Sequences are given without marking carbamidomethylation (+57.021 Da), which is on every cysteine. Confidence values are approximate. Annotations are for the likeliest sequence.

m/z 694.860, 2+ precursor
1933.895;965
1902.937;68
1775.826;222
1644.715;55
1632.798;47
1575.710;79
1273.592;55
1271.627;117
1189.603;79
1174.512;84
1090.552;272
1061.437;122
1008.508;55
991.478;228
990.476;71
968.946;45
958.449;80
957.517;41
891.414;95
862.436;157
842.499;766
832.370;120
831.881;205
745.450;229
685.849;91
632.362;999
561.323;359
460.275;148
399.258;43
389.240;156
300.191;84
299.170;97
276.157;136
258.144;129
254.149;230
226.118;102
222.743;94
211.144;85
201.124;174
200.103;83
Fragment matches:
* 632.362 = y5
* 862.436 = y7
* 991.478 = y8
* 1090.552 = y9
* 1189.603 = y10
* 200.103 = b2
* 299.170 = b3
* 685.849 = precursor-H2O^2
Sequence: QAVVETENVFPR (high, 90%)
Chemical formula: C61H97N17O20
Calculated mass: 1387.7096 Da
Backbone bonds with an ion: 5 of 11
Observed mass: 1387.705 Da
Order not fixed by the main ion series: Q1-A2, T6-E7, N8-R12

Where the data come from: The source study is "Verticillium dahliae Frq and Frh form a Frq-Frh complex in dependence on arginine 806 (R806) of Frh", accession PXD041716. Sample source (organism): Verticillium dahliae JR2. The sample: strain: JR2; material: mycelium; medium: simulated xylem medium; time: 2 days; extract: GFP pull-down eluate. Digestion enzyme: trypsin. Spectrometer: Q Exactive HF. The peak lists were processed by MaxQuant, which moves fragments of known charge to their 1+ m/z.